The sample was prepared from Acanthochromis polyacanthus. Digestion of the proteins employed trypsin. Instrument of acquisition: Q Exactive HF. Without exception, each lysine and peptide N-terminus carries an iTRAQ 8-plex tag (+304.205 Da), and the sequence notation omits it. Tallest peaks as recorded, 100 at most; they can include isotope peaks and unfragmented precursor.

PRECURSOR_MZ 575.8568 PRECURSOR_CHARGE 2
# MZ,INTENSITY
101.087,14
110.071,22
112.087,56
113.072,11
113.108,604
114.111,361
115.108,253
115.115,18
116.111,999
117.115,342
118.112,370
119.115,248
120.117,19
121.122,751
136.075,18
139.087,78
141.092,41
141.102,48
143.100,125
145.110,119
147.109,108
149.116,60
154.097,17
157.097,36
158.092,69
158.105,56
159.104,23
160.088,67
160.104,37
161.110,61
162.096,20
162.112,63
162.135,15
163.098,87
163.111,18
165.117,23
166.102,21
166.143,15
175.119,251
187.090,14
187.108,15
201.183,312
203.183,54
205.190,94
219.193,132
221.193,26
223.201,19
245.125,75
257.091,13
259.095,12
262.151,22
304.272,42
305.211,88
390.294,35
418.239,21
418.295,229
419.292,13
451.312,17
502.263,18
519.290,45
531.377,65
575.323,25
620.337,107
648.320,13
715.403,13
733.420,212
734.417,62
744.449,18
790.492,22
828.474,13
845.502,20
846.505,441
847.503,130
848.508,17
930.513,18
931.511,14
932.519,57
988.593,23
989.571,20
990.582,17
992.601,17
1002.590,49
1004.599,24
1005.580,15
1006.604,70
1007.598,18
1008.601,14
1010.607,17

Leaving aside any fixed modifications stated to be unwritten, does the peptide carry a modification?
No, there is none to report.

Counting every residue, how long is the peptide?
8 residues.

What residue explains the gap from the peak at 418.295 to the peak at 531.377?
Observed 113.082, residue mass 113.084, matched to leucine or isoleucine (L/I).

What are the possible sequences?
LLTTGVSR
Confidence in the match: 99%

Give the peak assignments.
immonium R-NH3 = 112.087 | reporter = 113.108 | reporter = 114.111 | reporter = 115.108 | reporter = 115.115 | reporter = 116.111 | reporter = 117.115 | reporter = 118.112 | reporter = 119.115 | reporter = 120.117 | reporter = 121.122 | y1-NH3 = 158.092 | y1 = 175.119 | y2-NH3 = 245.125 | y2 = 262.151 | cleaved tag = 305.211 | a1 = 390.294 | y4 = 418.239 | b1 = 418.295 | y5-NH3 = 502.263 | y5 = 519.290 | b2 = 531.377 | y6 = 620.337 | y7-H2O = 715.403 | y7 = 733.420 | y7 iso1 = 734.417 | b5 = 790.492

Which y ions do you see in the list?
y1, y2, y4, y5, y6 and y7.

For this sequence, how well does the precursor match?
Calculated m/z 575.8585 implies an error of -2.9 ppm.

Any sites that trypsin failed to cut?
Count: 0.